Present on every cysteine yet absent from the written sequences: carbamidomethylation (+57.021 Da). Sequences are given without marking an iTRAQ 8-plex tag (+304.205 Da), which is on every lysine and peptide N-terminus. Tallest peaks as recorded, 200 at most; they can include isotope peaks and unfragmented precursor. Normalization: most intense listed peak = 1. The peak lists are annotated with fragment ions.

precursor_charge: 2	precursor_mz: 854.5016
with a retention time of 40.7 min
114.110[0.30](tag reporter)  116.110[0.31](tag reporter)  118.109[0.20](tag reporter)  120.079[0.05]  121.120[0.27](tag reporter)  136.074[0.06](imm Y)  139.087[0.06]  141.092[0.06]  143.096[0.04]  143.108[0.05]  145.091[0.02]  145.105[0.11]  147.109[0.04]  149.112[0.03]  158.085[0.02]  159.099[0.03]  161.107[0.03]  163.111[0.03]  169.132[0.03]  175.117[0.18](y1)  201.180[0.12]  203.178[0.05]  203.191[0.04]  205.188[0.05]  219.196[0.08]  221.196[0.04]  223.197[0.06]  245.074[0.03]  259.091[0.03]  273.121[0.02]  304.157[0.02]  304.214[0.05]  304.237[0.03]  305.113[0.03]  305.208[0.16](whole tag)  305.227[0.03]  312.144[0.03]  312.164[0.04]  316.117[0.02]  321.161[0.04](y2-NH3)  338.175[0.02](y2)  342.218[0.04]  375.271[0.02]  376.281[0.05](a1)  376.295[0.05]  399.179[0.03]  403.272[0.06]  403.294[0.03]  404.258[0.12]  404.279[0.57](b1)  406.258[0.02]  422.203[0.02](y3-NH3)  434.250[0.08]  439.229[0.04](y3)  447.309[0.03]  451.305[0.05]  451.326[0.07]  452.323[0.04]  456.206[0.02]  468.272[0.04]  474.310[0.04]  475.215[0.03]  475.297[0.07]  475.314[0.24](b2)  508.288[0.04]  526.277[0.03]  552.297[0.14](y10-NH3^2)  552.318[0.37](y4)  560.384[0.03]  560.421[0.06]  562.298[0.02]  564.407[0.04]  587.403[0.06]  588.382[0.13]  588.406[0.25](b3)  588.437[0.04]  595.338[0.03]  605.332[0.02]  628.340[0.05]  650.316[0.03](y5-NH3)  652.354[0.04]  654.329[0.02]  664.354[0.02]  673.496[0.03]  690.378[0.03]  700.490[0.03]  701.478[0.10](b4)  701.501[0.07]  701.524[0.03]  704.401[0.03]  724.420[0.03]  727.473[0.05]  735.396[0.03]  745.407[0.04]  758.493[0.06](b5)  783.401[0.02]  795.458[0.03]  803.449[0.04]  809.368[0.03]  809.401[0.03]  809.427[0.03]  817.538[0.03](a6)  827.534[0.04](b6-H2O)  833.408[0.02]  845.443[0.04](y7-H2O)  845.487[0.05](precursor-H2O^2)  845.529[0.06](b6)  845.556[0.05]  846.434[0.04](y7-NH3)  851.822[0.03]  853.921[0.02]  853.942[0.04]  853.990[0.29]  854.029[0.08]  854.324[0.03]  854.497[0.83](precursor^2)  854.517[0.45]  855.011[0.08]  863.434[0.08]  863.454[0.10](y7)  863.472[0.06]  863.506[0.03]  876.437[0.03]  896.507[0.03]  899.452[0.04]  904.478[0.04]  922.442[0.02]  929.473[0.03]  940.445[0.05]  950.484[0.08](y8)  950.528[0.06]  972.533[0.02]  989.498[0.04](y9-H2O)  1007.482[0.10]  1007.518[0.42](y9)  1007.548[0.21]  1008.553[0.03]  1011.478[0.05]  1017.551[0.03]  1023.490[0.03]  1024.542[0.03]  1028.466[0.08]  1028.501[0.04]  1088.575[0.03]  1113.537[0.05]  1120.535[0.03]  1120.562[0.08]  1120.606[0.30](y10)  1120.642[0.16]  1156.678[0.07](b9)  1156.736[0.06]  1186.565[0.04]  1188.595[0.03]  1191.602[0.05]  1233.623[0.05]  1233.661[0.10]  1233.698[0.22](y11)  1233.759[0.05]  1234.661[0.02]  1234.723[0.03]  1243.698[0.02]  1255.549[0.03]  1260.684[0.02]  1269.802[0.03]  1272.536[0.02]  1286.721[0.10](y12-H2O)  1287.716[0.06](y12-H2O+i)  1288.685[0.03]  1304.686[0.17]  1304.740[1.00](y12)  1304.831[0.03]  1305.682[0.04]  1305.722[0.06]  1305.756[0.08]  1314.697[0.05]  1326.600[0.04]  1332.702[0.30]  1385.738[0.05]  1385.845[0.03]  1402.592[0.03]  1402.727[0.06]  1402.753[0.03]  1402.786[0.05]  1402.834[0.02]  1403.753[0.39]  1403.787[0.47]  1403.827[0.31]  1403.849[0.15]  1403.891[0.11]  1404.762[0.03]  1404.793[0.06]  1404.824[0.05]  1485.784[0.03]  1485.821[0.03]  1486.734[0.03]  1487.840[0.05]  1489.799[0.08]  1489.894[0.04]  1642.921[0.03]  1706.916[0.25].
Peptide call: VALIGSPVDLTYR
Conf.: 99%
Chemical formula: C71[13C]7H130N19[15N]O22
Backbone bonds with an ion: 10 of 12
Protein: NADH-ubiquinone oxidoreductase 75 kDa subunit, mitochondrial (NDUFS1, A0ABI7ZB33)
Precursor neutral mass: 1706.989 Da
Order not shown by the fragments: P7-D9

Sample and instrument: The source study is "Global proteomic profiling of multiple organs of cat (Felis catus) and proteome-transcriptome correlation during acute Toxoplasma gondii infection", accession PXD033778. Sample species: Felis catus. Sample details: time: 7 days post-infection. Digestion enzyme: trypsin. MS/MS acquired on TripleTOF 5600.